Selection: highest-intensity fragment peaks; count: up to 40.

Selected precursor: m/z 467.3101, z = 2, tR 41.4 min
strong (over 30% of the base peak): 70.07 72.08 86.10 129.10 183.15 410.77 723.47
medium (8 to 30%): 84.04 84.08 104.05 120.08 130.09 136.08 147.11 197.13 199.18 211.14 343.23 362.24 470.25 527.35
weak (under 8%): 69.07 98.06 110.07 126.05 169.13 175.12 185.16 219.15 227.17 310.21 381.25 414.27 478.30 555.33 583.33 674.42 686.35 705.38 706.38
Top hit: LPPVLAPVK
Probability correct: 99%
Modifications: none
Formula: C46H80N10O10
Monoisotopic mass: 932.6059 Da
Observed mass: 932.606 Da
Stretches of unproven order: P3-V4, P7-V8
Identified fragments: 147.11 [y1] | 343.23 [y3] | 414.27 [y4] | 527.35 [y5] | 723.47 [y7] | 362.24 [y7 2+] | 410.77 [y8 2+] | 211.14 [b2] | 129.10 [y1-H2O] | 130.09 [y1-NH3] | 183.15 [a2] | 169.13 [internal-PV-CO] | 197.13 [internal-PV] | 310.21 [internal-PVL] | 381.25 [internal-PVLA] | 478.30 [internal-PPVLA] | 70.07 [imm(P)] | 72.08 [imm(V)] | 84.08 [imm(K-NH3)] | 86.10 [imm(L/I)]

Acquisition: The sample comes from Maribacter sp. MAR_2009_72. Sample conditions: strain: MAR_2009_72 (DSM 29384); material: cells; medium: HaHa_100V with 0.3 g/L casamino acids; treatment: galactose; dose: 2 g/L; time: harvest at OD600 0.25. enzyme=trypsin. Run on Q Exactive HF, fragmented with HCD.